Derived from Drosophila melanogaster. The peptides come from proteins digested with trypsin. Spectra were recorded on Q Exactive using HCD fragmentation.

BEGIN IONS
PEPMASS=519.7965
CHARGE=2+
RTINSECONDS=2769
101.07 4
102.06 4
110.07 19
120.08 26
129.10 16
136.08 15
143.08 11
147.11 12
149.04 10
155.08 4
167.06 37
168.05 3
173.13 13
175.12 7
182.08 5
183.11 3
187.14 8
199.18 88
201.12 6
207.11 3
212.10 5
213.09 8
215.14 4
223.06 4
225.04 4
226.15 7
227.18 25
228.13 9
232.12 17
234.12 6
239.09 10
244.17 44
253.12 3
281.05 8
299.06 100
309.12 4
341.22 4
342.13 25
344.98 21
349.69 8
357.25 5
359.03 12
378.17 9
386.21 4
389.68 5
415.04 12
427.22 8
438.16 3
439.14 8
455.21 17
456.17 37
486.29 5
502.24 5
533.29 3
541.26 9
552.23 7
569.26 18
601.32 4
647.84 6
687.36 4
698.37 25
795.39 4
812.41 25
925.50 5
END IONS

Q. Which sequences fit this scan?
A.
1. IINPDEIPK | 99%

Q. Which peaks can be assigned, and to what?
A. 147.11 is y1, 244.17 is y2, 357.25 is y3, 486.29 is y4, 601.32 is y5, 698.37 is y6, 349.69 is y6^2, 812.41 is y7, 925.50 is y8, 227.18 is b2, 341.22 is b3, 129.10 is y1-H2O, 226.15 is y2-H2O, 795.39 is y7-NH3, 199.18 is a2, 342.13 is int PDE, 455.21 is int PDEI, 456.17 is int NPDE, 102.06 is E immonium